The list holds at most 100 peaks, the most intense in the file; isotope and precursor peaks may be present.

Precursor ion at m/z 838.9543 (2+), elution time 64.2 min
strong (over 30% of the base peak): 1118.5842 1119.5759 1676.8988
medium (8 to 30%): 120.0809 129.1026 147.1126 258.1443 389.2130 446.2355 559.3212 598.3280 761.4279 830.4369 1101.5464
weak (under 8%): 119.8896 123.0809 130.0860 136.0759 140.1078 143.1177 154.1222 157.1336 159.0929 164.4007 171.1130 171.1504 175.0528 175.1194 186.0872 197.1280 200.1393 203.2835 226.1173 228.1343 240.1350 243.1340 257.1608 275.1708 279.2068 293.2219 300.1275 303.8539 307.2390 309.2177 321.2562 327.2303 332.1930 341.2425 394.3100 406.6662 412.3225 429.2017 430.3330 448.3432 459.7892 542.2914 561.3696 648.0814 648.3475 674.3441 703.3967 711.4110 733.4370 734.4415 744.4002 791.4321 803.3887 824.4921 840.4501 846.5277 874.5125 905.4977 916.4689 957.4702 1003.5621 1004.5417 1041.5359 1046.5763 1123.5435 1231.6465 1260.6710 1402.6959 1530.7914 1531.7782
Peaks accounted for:
- y1-H2O, 129.1026
- y1-NH3, 130.0860
- imm(Y), 136.0759
- y1, 147.1126
- int IGG, 228.1343
- y2-H2O, 257.1608
- y2-NH3, 258.1443
- y2, 275.1708
- int GGGQ, 300.1275
- y3, 332.1930
- y4, 389.2130
- y5, 446.2355
- y6-NH3, 542.2914
- y6, 559.3212
- b5, 648.3475
- y7, 674.3441
- a6, 733.4370
- a6 M+1, 734.4415
- b6-NH3, 744.4002
- b6, 761.4279
- y8, 803.3887
- precursor-NH3++, 830.4369
- b7, 874.5125
- y9, 916.4689
- b8, 1003.5621
- b9-NH3, 1101.5464
- b9, 1118.5842
- b14, 1530.7914
- precursor, 1676.8988
Likeliest peptide: RYTLNILEDIGGGQK 0.99
Modified residues: none
Elemental formula: C73H121N21O24
Monoisotopic mass: 1675.8893 Da
Error: +2.8 ppm
Share of listed intensity explained: 60%
Source protein: Plastin-2 (Lcp1, Q61233)

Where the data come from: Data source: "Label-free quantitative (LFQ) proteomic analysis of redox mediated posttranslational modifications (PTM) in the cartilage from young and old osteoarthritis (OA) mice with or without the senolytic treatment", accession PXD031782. Organism: Mus musculus. Experimental condition: strain: C57BL/6; material: knee joint cartilage; health: osteoarthritis (anterior cruciate ligament transection). Proteins were digested with trypsin. Instrument | Q Exactive HF.